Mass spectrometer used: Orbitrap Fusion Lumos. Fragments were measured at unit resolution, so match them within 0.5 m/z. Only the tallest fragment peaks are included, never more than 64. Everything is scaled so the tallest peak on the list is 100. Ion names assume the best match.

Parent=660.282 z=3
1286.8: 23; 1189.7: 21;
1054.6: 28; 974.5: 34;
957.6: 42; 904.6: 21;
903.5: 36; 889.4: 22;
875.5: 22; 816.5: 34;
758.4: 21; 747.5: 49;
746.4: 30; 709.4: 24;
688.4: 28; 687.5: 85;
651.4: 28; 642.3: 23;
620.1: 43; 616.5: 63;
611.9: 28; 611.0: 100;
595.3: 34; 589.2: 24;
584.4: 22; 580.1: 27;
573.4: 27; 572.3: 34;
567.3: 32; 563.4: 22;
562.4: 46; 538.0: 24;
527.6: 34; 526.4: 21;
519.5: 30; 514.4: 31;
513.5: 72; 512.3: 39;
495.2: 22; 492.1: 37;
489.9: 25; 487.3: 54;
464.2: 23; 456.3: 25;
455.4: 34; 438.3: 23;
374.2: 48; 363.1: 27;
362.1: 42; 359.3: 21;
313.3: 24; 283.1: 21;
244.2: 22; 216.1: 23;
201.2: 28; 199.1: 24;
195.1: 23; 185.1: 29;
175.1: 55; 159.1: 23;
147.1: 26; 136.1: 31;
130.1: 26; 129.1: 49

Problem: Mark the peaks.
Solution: 175.1 -> y1+ | 201.2 -> b2-H3PO4+ | 244.2 -> y4++ | 374.2 -> y3+ | 487.3 -> y4+ | 489.9 -> b9-H3PO4++ | 595.3 -> y11++ or b5-H3PO4+ | 616.5 -> y5+ | 687.5 -> y6+ | 688.4 -> y6+ 13C | 816.5 -> y7+ | 875.5 -> y16-H3PO4++ | 903.5 -> y8+ | 904.6 -> y8+ 13C | 974.5 -> y9+ | 1189.7 -> y11+ | 1286.8 -> y12+

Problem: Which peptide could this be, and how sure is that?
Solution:
1. MS(+79.97)QEHPSQASEAELAQR - 85%
2. MSQEHPS(+79.97)QASEAELAQR - 10%